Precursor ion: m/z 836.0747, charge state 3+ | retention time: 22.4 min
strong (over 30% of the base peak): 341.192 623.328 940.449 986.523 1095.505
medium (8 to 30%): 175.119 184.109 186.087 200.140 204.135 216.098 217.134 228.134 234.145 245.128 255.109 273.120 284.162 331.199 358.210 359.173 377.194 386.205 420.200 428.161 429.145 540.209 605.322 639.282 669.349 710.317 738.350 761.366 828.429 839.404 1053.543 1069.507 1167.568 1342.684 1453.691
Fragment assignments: y2 (204.14), y3 (341.19), y6 (623.33), y7 (738.35), y8 (839.40), y8++ (420.20), y9 (940.45), y10 (1053.54), y11 (1167.57), b3 (216.10), b4 (273.12), b5 (386.21), b12 (1095.51), b15 (1453.69), b4-H2O (255.11), a5 (358.21), int(NA) (186.09), int(NI-CO) (200.14), int(PF-CO) (217.13), int(NI) (228.13), int(PF) (245.13), int(PFN) (359.17)
Peptide call: SGAGLAVHTGEDPFNITTDPNAHGK
Probability: 50%
Not ruled out: SGAGIAVHTGEDPFNITTDPNAHGK 50%
The sequence fits with Ile and with Leu.
Neutral mass: 2505.202 Da

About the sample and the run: Taxonomy: Nitrospira moscoviensis. Sample details: strain: M-1; genome: NZ_CP011801.1; material: cells; medium: NOB mineral salts medium with nitrite; setting: membrane bioreactor, steady state; extract: membrane protein fraction (DDM solubilised). Proteins were subjected to digestion with trypsin. The mass spectrometer was Q Exactive.